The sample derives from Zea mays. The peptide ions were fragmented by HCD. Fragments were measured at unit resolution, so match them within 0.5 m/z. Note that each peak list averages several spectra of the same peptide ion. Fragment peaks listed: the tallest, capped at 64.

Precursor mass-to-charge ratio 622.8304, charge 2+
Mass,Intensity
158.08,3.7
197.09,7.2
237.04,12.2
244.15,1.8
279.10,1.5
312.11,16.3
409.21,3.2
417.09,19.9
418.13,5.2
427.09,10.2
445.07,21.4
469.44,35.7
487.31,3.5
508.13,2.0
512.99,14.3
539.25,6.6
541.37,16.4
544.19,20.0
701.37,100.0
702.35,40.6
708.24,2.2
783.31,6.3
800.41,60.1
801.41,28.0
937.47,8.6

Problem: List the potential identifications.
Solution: YGSHVYIIHR
Chance of being right: 0.99

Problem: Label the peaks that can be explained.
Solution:
* 312.11 = y(2)
* 701.37 = y(5)
* 800.41 = y(6)
* 937.47 = y(7)
* 469.44 = y(7)++
* 512.99 = y(8)++
* 541.37 = y(9)++
* 445.07 = b(4)
* 544.19 = b(5)
* 158.08 = y(1)-NH3
* 783.31 = y(6)-NH3
* 427.09 = b(4)-H2O
* 417.09 = a(4)
* 702.35 = y(5) isotope
* 801.41 = y(6) isotope